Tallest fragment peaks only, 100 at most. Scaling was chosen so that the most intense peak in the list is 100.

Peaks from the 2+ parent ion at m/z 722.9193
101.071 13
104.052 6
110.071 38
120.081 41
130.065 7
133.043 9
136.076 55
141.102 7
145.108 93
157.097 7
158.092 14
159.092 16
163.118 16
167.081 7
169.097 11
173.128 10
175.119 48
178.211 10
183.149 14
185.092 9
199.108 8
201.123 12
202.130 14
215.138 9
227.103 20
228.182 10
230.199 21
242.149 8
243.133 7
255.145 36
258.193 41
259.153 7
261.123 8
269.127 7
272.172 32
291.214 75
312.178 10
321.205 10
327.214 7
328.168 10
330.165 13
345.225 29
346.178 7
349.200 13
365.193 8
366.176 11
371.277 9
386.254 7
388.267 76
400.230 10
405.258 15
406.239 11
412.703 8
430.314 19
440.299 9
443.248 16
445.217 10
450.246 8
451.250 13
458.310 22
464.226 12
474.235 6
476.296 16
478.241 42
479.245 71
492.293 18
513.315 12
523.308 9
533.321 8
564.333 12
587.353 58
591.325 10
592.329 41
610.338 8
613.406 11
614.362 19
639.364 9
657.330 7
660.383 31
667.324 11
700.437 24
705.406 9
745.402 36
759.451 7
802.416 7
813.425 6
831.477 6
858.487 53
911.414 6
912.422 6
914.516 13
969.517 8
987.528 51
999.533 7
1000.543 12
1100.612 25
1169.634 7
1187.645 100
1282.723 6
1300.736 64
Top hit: [+144.1021]-ISLEIMTLQPR (secure, 99%)
Mods: an iTRAQ 4-plex tag on the N-terminus
Calculated monoisotopic mass: 1443.8241 Da
Precursor error: -0.1 ppm
Matched intensity: 44%
Bond coverage: 10 of 10
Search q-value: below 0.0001
Taxon: Mus musculus
Observed mass: 1443.824 Da
Fragment annotation: 101.071 imm Q, 104.052 imm M, 145.108 intact tag, 158.092 y(1)-NH3+, 175.119 y(1)+, 230.199 a(1)+, 255.145 y(2)-NH3+, 258.193 b(1)+, 272.172 y(2)+, 327.214 b(2)-H2O+, 328.168 int(IMT-H2O), 330.165 int(SLE), 345.225 b(2)+, 346.178 int(IMT), 400.230 y(3)+, 430.314 a(3)+, 440.299 b(3)-H2O+, 443.248 int(SLEI), 458.310 b(3)+, 474.235 int(MTLQ), 513.315 y(4)+, 587.353 b(4)+, 614.362 y(5)+, 700.437 b(5)+, 745.402 y(6)+, 831.477 b(6)+, 858.487 y(7)+, 914.516 b(7)-H2O+, 969.517 y(8)-H2O+, 987.528 y(8)+, 1100.612 y(9)+, 1169.634 y(10)-H2O+, 1187.645 y(10)+

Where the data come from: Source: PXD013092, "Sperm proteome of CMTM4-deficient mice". The sample derives from Mus musculus. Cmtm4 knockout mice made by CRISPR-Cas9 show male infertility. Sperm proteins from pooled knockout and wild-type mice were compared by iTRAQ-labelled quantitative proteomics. Experimental condition: material: sperm; itraq mix: Cmtm4 knockout and wild type. Proteins were cut into peptides with trypsin. Note that the instrument was Q Exactive.